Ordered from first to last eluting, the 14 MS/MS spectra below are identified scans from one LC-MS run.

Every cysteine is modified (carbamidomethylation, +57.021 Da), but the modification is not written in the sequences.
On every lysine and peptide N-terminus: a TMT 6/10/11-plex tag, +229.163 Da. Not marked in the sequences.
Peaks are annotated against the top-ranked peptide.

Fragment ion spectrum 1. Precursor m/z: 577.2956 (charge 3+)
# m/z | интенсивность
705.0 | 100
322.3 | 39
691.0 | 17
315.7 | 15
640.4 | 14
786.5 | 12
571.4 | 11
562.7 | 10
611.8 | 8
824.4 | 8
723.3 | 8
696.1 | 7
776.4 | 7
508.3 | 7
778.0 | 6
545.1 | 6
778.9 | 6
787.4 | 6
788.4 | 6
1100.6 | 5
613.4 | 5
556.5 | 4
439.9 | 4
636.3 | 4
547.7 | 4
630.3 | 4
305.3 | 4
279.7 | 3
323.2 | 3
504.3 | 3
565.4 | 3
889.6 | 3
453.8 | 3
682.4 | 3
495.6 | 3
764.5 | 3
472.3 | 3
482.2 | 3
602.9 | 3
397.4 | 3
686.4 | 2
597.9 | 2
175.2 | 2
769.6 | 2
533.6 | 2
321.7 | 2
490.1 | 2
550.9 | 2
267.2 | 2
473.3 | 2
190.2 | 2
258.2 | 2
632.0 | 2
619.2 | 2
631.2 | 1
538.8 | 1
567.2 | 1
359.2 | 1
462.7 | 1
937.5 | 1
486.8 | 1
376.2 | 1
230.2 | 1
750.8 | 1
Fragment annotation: 175.2: y1, 322.3: y2, 508.3: y4, 636.3: y5, 723.3: y6, 824.4: y7, 937.5: y8, 1100.6: y9, 686.4: y11^2, 359.2: b1, 630.3: b3, 315.7: b3^2, 397.4: b4^2, 453.8: b5^2, 504.3: b6^2, 547.7: b7^2, 611.8: b8^2, 640.4: b9^2, 705.0: b10^2, 305.3: y2-17, 613.4: b3-17, 776.4: b4-17, 889.6: b5-17, 602.9: b8-18^2, 571.4: prec-18^3, 631.2: b3 isotope
Assignment: ERDYLTSQGEFR
Est. probability: 0.99

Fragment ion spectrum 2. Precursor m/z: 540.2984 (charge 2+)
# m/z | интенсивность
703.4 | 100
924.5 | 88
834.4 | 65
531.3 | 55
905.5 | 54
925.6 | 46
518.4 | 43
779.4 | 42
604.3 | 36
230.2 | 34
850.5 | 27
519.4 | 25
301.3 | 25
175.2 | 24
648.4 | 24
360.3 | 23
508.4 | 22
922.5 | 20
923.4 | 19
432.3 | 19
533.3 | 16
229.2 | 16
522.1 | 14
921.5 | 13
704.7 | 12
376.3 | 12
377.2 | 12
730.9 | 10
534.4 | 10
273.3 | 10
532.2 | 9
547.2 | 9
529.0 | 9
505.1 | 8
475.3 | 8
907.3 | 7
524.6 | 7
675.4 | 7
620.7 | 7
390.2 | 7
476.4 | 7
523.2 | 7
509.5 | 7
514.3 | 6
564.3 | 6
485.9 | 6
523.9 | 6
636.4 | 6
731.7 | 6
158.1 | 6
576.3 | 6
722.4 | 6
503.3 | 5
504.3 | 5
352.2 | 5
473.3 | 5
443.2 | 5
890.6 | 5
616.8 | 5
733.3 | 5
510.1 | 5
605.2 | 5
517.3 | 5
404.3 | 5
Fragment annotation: 175.2: y1, 377.2: y3, 547.2: y5, 648.4: y6, 779.4: y7, 390.2: y7^2, 301.3: b1, 432.3: b2, 533.3: b3, 604.3: b4, 703.4: b5, 834.4: b6, 905.5: b7, 158.1: y1-17, 229.2: y2-17, 273.3: a1, 404.3: a2, 576.3: a4, 675.4: a5, 531.3: prec-18^2, 605.2: b4 isotope
Assignment: AMTAVMAR
Est. probability: 0.99

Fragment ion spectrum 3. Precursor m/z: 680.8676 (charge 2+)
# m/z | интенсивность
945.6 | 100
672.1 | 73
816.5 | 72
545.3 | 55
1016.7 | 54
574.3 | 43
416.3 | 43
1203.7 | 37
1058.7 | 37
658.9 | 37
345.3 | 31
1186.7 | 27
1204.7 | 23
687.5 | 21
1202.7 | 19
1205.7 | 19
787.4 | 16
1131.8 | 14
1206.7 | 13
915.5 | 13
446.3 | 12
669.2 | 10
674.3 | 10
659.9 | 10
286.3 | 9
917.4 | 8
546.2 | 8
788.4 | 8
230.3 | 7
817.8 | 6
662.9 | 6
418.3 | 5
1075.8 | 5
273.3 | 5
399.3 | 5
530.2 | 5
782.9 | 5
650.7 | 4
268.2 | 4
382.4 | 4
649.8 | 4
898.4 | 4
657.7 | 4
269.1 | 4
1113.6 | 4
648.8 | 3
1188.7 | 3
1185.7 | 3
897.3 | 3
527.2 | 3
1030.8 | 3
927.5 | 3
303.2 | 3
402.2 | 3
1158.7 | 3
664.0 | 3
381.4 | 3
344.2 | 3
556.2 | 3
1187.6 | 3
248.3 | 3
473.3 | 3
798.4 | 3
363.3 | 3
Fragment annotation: 303.2: y2, 416.3: y3, 545.3: y4, 273.3: y4^2, 674.3: y5, 787.4: y6, 915.5: y7, 1016.7: y8, 345.3: b1, 446.3: b2, 574.3: b3, 687.5: b4, 816.5: b5, 945.6: b6, 1058.7: b7, 1186.7: b8, 286.3: y2-17, 399.3: y3-17, 927.5: b6-18, 418.3: a2, 917.4: a6, 1158.7: a8, 672.1: prec-18^2, 546.2: y4 isotope, 788.4: y6 isotope, 1187.6: b8 isotope
Assignment: DTQIEELQR
Est. probability: 0.99

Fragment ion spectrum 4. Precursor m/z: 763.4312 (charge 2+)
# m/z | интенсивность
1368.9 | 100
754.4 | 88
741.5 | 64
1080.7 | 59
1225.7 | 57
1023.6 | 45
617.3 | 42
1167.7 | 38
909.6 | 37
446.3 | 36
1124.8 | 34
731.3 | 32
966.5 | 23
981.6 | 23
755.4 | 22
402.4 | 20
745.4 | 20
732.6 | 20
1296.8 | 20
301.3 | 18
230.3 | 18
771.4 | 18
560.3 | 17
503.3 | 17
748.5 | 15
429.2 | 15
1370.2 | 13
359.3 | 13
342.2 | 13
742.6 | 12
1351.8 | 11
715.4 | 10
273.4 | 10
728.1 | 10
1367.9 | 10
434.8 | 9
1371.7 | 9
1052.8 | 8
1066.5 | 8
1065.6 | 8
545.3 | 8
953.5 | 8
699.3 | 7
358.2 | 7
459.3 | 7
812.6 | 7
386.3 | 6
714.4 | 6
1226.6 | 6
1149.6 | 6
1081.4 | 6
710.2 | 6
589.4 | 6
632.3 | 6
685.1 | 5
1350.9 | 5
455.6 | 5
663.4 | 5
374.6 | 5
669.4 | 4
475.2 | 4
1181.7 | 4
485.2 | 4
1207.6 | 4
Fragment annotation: 359.3: y3, 446.3: y4, 545.3: y5, 812.6: y8, 909.6: y9, 455.6: y9^2, 966.5: y10, 1023.6: y11, 1124.8: y12, 1225.7: y13, 301.3: b1, 402.4: b2, 503.3: b3, 560.3: b4, 617.3: b5, 714.4: b6, 771.4: b7, 981.6: b9, 1080.7: b10, 1167.7: b11, 1351.8: b13, 342.2: y3-17, 429.2: y4-17, 1207.6: y13-18, 485.2: b3-18, 1149.6: b11-18, 273.4: a1, 589.4: a5, 953.5: a9, 754.4: prec-18^2, 1226.6: y13 isotope
Assignment: ATTGGPGPLVSPSR
Est. probability: 0.99

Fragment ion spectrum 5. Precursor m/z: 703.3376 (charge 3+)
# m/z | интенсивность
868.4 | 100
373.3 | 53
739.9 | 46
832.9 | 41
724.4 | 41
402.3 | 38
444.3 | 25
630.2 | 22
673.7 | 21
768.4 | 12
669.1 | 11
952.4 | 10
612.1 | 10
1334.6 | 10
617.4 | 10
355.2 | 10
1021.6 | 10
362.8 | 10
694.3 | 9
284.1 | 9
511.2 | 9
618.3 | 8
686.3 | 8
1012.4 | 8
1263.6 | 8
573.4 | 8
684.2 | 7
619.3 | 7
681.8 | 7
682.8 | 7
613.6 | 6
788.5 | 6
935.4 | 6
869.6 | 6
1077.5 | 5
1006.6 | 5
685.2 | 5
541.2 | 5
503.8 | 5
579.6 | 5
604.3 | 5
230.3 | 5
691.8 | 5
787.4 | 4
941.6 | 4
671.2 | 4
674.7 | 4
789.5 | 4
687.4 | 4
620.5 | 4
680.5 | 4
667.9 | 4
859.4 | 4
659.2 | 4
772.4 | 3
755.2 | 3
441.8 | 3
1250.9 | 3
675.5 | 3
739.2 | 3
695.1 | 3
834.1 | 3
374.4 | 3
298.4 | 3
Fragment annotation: 373.3: y4, 444.3: y5, 573.4: y6, 630.2: y7, 772.4: y9, 402.3: b2, 724.4: b5, 362.8: b5^2, 1021.6: b8, 604.3: b10^2, 669.1: b11^2, 739.9: b13^2, 768.4: b14^2, 832.9: b15^2, 868.4: b16^2, 952.4: b18^2, 355.2: y4-18, 859.4: b16-18^2, 374.4: y4 isotope
Assignment: TAPPQPAEGEEAAGEAPADA
Est. probability: 0.90

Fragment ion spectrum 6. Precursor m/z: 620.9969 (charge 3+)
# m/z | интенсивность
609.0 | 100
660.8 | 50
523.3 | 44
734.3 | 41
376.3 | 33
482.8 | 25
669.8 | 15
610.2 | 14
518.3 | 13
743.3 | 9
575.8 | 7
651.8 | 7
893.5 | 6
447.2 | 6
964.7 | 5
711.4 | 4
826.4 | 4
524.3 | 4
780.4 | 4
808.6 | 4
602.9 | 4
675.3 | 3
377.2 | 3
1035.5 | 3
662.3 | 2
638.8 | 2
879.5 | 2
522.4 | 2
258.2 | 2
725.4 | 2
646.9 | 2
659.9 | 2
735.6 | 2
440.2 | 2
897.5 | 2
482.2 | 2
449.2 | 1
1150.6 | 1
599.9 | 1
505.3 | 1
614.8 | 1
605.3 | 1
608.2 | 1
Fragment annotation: 376.3: y1, 523.3: y2, 711.4: y4, 826.4: y5, 897.5: y6, 780.4: b5, 893.5: b6, 447.2: b6^2, 482.8: b7^2, 1035.5: b8, 518.3: b8^2, 1150.6: b9, 575.8: b9^2, 669.8: b11^2, 743.3: b12^2, 660.8: b11-18^2, 734.3: b12-18^2, 377.2: y1 isotope, 524.3: y2 isotope
Assignment: GSQYDLAADSTFK
Est. probability: 0.99

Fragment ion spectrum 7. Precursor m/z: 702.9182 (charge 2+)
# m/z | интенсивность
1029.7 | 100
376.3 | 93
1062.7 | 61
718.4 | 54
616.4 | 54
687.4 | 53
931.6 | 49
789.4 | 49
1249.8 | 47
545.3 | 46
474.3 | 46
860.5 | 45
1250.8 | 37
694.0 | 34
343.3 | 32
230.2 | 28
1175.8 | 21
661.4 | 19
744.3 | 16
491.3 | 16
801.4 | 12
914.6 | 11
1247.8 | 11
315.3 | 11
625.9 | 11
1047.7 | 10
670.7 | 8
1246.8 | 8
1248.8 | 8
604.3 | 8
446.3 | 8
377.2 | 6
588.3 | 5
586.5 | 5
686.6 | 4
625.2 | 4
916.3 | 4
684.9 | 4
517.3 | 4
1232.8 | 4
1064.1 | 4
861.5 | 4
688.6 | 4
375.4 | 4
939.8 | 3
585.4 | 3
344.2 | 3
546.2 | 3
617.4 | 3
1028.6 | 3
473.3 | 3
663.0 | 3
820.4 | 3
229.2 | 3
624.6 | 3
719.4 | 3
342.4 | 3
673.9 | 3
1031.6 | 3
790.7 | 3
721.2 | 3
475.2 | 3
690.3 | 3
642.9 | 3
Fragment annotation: 376.3: y1, 491.3: y2, 604.3: y3, 661.4: y4, 718.4: y5, 789.4: y6, 860.5: y7, 931.6: y8, 1062.7: y9, 343.3: b1, 474.3: b2, 545.3: b3, 616.4: b4, 687.4: b5, 744.3: b6, 801.4: b7, 914.6: b8, 473.3: y2-18, 586.5: y3-18, 315.3: a1, 446.3: a2, 517.3: a3, 588.3: a4, 694.0: prec-18^2, 377.2: y1 isotope, 475.2: b2 isotope, 546.2: b3 isotope, 617.4: b4 isotope, 688.6: b5 isotope, 719.4: y5 isotope, 861.5: y7 isotope
Assignment: LMAAAGGLDK
Est. probability: 0.99

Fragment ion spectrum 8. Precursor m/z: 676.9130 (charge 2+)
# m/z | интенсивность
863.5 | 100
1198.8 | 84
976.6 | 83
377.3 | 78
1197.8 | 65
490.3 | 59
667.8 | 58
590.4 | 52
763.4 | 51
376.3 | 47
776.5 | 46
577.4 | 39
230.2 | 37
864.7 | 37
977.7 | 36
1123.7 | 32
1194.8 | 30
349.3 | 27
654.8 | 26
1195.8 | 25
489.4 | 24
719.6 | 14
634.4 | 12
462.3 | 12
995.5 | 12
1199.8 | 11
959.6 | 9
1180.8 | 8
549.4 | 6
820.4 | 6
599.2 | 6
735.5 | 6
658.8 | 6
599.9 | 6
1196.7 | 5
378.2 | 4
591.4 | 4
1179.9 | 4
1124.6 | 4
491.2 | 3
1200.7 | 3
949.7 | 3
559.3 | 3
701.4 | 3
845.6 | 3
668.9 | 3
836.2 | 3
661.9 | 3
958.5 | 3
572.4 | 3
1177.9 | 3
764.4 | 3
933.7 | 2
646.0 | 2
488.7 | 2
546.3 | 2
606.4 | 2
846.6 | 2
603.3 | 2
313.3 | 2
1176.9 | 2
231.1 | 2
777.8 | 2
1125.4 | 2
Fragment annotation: 376.3: y1, 489.4: y2, 590.4: y3, 719.6: y4, 776.5: y5, 863.5: y6, 976.6: y7, 377.3: b1, 490.3: b2, 577.4: b3, 634.4: b4, 763.4: b5, 572.4: y3-18, 701.4: y4-18, 845.6: y6-18, 559.3: b3-18, 349.3: a1, 462.3: a2, 549.4: a3, 606.4: a4, 735.5: a5, 949.7: a7, 959.6: b7-18 or y7-17, 667.8: prec-18^2, 378.2: b1 isotope, 491.2: b2 isotope, 591.4: y3 isotope, 764.4: b5 isotope, 846.6: y6-18 isotope, 977.7: y7 isotope
Assignment: FLSGETLK
Est. probability: 0.99

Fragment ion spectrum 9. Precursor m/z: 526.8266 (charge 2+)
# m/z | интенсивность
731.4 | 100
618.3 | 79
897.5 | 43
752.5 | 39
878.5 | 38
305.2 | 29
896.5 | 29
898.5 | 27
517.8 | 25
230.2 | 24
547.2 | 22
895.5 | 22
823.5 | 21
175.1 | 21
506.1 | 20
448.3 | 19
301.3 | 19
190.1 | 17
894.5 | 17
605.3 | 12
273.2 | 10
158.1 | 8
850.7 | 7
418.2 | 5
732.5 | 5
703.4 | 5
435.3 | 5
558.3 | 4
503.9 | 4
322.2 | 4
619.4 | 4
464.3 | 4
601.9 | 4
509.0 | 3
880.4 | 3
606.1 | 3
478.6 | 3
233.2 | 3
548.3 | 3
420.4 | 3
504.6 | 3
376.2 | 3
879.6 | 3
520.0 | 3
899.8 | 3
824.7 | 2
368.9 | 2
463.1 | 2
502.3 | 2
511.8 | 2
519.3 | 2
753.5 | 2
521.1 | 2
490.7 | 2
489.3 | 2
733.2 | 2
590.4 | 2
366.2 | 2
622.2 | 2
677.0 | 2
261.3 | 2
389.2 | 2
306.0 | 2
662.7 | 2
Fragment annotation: 175.1: y1, 322.2: y2, 435.3: y3, 506.1: y4, 605.3: y5, 752.5: y6, 301.3: b1, 448.3: b2, 547.2: b3, 618.3: b4, 731.4: b5, 878.5: b6, 158.1: y1-17, 305.2: y2-17, 418.2: y3-17, 273.2: a1, 519.3: a3, 517.8: prec-18^2, 548.3: b3 isotope, 606.1: y5 isotope, 619.4: b4 isotope, 732.5: b5 isotope, 753.5: y6 isotope, 879.6: b6 isotope
Assignment: AFVAIFR
Est. probability: 0.99

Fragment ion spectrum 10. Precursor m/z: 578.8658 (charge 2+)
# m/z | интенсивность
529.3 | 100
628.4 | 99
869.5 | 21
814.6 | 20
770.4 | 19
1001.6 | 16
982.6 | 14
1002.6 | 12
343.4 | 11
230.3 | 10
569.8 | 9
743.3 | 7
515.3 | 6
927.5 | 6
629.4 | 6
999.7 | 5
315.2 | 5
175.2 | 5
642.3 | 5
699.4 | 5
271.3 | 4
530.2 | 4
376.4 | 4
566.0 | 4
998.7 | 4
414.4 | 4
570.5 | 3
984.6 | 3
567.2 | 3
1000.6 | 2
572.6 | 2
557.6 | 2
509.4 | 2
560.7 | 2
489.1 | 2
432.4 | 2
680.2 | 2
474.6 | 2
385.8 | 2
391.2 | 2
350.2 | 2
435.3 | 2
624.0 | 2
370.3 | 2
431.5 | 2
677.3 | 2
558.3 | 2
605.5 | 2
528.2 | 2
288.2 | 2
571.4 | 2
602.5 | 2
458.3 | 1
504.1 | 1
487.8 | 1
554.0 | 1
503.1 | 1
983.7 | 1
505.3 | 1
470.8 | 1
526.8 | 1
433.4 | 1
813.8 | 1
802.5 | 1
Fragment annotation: 175.2: y1, 515.3: y5, 628.4: y6, 743.3: y7, 814.6: y8, 343.4: b1, 414.4: b2, 529.3: b3, 642.3: b4, 699.4: b5, 770.4: b6, 869.5: b7, 982.6: b8, 315.2: a1, 569.8: prec-18^2, 530.2: b3 isotope, 629.4: y6 isotope, 983.7: b8 isotope
Assignment: LADIGAVLR
Est. probability: 0.99

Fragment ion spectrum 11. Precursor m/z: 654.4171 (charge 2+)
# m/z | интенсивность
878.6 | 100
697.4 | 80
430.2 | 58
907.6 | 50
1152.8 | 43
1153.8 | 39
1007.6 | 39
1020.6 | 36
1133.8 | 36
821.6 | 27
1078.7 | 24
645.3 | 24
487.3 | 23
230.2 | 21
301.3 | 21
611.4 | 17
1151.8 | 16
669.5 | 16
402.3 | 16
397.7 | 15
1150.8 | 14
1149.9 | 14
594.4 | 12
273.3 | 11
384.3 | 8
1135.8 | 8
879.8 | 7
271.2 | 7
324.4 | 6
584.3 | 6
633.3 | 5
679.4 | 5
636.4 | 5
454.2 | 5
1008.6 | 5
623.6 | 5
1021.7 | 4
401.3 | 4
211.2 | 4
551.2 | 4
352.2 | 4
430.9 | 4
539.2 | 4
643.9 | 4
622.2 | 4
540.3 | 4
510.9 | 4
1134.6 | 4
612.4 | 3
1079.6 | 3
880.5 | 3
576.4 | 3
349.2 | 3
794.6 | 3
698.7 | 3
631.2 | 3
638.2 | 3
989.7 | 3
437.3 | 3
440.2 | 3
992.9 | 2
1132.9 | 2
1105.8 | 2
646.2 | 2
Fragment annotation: 401.3: y3, 611.4: y5, 821.6: y7, 878.6: y8, 1007.6: y9, 301.3: b1, 430.2: b2, 487.3: b3, 584.3: b4, 697.4: b5, 794.6: b6, 907.6: b7, 1020.6: b8, 1133.8: b9, 271.2: y2-17, 384.3: y3-17, 594.4: y5-17, 679.4: b5-18, 273.3: a1, 402.3: a2, 1105.8: a9, 645.3: prec-18^2, 612.4: y5 isotope, 1008.6: y9 isotope, 1021.7: b8 isotope
Assignment: AEGPLPLLLR
Est. probability: 0.99

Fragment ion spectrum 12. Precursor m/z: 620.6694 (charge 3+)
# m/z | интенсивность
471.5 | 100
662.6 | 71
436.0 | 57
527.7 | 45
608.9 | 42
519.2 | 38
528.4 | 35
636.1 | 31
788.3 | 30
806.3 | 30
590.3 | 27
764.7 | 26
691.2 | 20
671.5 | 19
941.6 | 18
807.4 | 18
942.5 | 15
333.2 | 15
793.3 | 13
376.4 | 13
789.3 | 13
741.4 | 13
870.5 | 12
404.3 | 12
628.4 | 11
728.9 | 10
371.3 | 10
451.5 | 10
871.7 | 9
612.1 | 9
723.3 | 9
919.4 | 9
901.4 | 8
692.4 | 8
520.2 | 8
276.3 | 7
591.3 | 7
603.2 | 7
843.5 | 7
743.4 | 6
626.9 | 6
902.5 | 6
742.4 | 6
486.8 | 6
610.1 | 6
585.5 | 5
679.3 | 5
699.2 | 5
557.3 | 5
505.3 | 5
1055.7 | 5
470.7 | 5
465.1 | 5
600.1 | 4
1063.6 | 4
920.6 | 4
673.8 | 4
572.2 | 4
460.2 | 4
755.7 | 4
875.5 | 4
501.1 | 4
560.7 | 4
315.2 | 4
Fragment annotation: 276.3: y2, 333.2: y3, 404.3: y4, 519.2: y5, 590.3: y6, 691.2: y7, 806.3: y8, 919.4: y9, 460.2: y9^2, 557.3: b3, 628.4: b4, 741.4: b5, 371.3: b5^2, 870.5: b6, 941.6: b7, 471.5: b7^2, 527.7: b8^2, 585.5: b9^2, 636.1: b10^2, 671.5: b11^2, 728.9: b12^2, 764.7: b13^2, 793.3: b14^2, 843.5: b15^2, 572.2: y6-18, 901.4: y9-18, 486.8: y10-18^2, 626.9: b10-18^2, 662.6: b11-18^2, 520.2: y5 isotope, 591.3: y6 isotope, 692.4: y7 isotope, 742.4: b5 isotope, 807.4: y8 isotope, 920.6: y9 isotope
Assignment: VEVALEALDTADAGTR
Est. probability: 0.99

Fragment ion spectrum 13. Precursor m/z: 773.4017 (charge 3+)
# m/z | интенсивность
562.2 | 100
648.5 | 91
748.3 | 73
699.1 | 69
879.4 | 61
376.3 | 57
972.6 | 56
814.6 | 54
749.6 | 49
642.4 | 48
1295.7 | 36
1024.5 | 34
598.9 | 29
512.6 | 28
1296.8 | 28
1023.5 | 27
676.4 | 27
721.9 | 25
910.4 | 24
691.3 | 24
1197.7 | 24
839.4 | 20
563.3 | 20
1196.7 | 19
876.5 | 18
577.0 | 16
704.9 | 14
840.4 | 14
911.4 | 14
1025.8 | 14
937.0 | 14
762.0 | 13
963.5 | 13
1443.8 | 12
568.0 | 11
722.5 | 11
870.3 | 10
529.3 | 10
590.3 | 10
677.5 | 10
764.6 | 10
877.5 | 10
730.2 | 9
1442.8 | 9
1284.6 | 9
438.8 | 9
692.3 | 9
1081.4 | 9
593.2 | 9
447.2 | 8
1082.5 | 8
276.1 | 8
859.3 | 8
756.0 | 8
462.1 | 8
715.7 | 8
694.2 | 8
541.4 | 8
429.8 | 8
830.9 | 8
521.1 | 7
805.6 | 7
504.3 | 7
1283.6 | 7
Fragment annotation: 376.3: y1, 562.2: y2, 691.3: y3, 748.3: y4, 876.5: y5, 438.8: y5^2, 1023.5: y6, 704.9: y10^2, 529.3: b3, 676.4: b4, 839.4: b5, 910.4: b6, 1024.5: b7, 1081.4: b8, 541.4: b8^2, 598.9: b9^2, 1295.7: b10, 648.5: b10^2, 1442.8: b11, 721.9: b11^2, 814.6: b13^2, 879.4: b14^2, 429.8: y5-18^2, 805.6: b13-18^2, 563.3: y2 isotope, 677.5: b4 isotope, 692.3: y3 isotope, 877.5: y5 isotope, 911.4: b6 isotope, 1296.8: b10 isotope
Assignment: GELFYANGDVFQGEWK
Est. probability: 0.99

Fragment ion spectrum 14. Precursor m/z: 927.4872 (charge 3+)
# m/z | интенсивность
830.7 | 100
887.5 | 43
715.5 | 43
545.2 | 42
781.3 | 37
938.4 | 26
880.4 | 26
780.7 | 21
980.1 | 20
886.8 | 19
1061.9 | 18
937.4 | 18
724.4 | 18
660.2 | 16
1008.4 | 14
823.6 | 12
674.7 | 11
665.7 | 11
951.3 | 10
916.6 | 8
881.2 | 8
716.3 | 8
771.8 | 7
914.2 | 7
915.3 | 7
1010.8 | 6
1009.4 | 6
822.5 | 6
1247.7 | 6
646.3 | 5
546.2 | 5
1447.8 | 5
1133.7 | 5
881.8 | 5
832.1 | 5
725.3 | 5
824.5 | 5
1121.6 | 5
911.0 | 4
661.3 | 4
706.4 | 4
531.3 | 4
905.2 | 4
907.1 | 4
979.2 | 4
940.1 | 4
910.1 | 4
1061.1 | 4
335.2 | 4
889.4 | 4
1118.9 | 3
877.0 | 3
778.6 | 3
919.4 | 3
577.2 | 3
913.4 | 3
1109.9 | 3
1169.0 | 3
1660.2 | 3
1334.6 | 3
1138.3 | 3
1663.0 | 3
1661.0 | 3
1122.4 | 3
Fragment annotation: 335.2: y2, 545.2: y4, 660.2: y5, 880.4: y7, 937.4: y8, 1008.4: y9, 1121.6: y10, 531.3: b3, 646.3: b4, 1133.7: b9, 1247.7: b10, 674.7: b11^2, 1447.8: b12, 724.4: b12^2, 781.3: b13^2, 830.7: b14^2, 887.5: b15^2, 951.3: b17^2, 1061.1: b19^2, 919.4: y8-18, 715.5: b12-18^2, 771.8: b13-18^2, 546.2: y4 isotope, 661.3: y5 isotope, 881.2: y7 isotope, 1009.4: y9 isotope
Assignment: TTVDPATFANTVLVIAGGYDPLCR
Est. probability: 0.99

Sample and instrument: This sample is of Paratrimastix pyriformis origin. The sample: material: cells; tmt channels: differential centrifugation subcellular fractions (LOPIT). Proteolytic enzyme: trypsin. The measurements used Orbitrap Fusion as the mass spectrometer and CID for fragmentation. Fragments were measured at unit resolution, so match them within 0.5 m/z.